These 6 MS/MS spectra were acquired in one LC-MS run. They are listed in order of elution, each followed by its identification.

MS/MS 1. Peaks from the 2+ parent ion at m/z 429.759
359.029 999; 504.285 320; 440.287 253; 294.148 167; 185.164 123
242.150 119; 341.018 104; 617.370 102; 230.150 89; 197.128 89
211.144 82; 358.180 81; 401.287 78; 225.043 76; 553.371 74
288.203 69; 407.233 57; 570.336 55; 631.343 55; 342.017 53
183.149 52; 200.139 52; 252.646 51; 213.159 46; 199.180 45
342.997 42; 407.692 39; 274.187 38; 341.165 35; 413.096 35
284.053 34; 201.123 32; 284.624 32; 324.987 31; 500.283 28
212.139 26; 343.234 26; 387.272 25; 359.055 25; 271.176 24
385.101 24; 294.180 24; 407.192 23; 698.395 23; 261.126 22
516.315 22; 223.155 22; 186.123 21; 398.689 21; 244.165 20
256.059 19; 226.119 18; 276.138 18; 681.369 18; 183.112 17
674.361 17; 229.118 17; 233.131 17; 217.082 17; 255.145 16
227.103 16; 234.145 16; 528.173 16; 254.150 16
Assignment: AAVLPLM[Oxidation]K
Reliability: 98%
Peak assignments: 230.150 is y2-CH4SO, 242.150 is b3, 252.646 is y4^2, 276.138 is y2-H2O, 294.148 is y2, 343.234 is y3-CH4SO, 407.233 is y3, 440.287 is y4-CH4SO, 504.285 is y4, 553.371 is y5-CH4SO, 617.370 is y5

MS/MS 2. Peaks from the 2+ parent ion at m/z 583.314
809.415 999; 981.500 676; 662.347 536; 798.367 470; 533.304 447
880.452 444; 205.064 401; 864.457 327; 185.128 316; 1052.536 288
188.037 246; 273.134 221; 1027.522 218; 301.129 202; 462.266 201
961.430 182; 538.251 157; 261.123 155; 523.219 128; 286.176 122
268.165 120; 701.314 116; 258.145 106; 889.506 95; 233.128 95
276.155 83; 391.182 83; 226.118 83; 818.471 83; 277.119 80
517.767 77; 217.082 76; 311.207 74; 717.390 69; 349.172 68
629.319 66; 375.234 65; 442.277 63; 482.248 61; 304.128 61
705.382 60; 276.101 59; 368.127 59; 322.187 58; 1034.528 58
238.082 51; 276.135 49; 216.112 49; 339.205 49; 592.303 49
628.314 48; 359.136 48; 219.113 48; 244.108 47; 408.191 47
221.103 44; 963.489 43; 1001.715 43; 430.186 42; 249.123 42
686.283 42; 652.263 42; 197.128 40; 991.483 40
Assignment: IATAFEASSIR
Reliability: 99%
Peak assignments: 185.128 is b2, 219.113 is AF internal, 249.123 is FE-CO internal, 268.165 is b3-H2O, 277.119 is FE internal, 286.176 is b3, 339.205 is b4-H2O, 375.234 is y3, 462.266 is y4, 482.248 is y9-H2O^2, 517.767 is y10-H2O^2, 533.304 is y5, 662.347 is y6, 809.415 is y7, 880.452 is y8, 963.489 is y9-H2O, 981.500 is y9, 1034.528 is y10-H2O, 1052.536 is y10
Likely co-fragmented peptide: GM[Oxidation]YPYFDEK (2+, m/z 583.25): 205.064 is b2, 276.155 is y2, 368.127 is b3, 391.182 is y3, 538.251 is y4, 701.314 is y5, 798.367 is y6, 961.430 is y7

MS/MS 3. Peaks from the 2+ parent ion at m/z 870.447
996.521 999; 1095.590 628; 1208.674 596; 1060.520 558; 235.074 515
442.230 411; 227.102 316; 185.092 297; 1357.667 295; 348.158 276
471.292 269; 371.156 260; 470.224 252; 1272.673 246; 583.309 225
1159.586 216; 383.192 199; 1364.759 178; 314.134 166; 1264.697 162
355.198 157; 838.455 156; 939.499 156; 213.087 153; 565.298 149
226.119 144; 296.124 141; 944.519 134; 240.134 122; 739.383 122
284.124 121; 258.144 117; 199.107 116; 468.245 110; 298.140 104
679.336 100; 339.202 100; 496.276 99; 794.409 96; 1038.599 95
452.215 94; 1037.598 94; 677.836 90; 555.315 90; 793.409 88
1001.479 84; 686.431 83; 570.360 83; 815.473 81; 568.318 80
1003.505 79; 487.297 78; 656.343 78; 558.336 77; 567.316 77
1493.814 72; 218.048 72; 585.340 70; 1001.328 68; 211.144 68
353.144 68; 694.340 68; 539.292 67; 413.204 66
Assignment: SM[Oxidation]LEPEPQLEVPVQK
Reliability: 90%
Peak assignments: 235.074 is b2, 258.144 is y2-NH3, 348.158 is b3, 413.204 is b4-CH4SO, 471.292 is y4, 570.360 is y5, 1037.598 is y9, 1038.599 is y9 isotope

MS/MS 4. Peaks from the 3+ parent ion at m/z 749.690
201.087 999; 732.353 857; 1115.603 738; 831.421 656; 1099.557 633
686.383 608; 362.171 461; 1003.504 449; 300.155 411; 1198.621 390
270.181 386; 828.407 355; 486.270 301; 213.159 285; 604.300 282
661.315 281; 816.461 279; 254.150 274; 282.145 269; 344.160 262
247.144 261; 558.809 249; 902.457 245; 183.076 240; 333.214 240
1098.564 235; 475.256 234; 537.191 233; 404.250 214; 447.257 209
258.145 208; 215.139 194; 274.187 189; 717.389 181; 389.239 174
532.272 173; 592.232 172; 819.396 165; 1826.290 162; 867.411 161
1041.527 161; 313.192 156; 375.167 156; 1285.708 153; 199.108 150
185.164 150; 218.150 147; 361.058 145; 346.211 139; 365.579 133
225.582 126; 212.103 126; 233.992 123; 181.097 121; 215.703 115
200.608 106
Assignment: EGSTYKTWYQTAVAEEEVR
Reliability: 90%
Peak assignments: 274.187 is y2, 532.272 is y4, 661.315 is y5, 732.353 is y6, 831.421 is y7, 902.457 is y8, 1003.504 is y9

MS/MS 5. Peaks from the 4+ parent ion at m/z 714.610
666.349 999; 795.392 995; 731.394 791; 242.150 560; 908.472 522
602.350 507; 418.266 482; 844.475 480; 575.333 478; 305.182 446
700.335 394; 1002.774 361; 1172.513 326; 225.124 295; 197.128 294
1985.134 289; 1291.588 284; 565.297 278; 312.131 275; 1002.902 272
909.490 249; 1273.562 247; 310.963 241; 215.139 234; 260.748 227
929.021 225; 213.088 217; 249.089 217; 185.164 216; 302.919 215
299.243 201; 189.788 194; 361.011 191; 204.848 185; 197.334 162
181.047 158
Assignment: LQSSHFLDEDTKLFASQLETM[Oxidation]LSAK
Reliability: 90%
Peak assignments: 225.124 is b2-NH3, 242.150 is b2, 249.089 is TM[Oxidation] internal, 305.182 is y3, 312.131 is SSH internal, 418.266 is y4, 565.297 is y5, 602.350 is y6-CH4SO, 666.349 is y6, 700.335 is b6, 731.394 is y7-CH4SO, 795.392 is y7, 844.475 is y8-CH4SO, 908.472 is y8, 1172.513 is b10, 1273.562 is b11

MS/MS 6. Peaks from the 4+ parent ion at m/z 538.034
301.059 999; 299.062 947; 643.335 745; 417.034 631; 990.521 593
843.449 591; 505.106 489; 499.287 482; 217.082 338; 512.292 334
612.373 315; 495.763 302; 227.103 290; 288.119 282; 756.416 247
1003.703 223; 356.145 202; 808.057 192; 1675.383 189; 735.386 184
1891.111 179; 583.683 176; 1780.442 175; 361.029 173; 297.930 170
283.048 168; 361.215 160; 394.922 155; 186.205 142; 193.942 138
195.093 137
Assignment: AKADLLM[Oxidation]TDALFSLMSHLR
Reliability: 90%
Peak assignments: 288.119 is TDA internal, 495.763 is y8^2, 499.287 is b5, 512.292 is y4, 612.373 is b6, 643.335 is y5, 756.416 is y6, 843.449 is y7, 990.521 is y8

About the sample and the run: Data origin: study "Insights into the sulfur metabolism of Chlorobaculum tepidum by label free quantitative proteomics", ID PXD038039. Origin (species): Chlorobaculum tepidum TLS. Conditions of this sample: material: whole cell lysate; time: 40 hours post incubation. The peptides come from proteins digested with trypsin. Note that fragmentation was by HCD.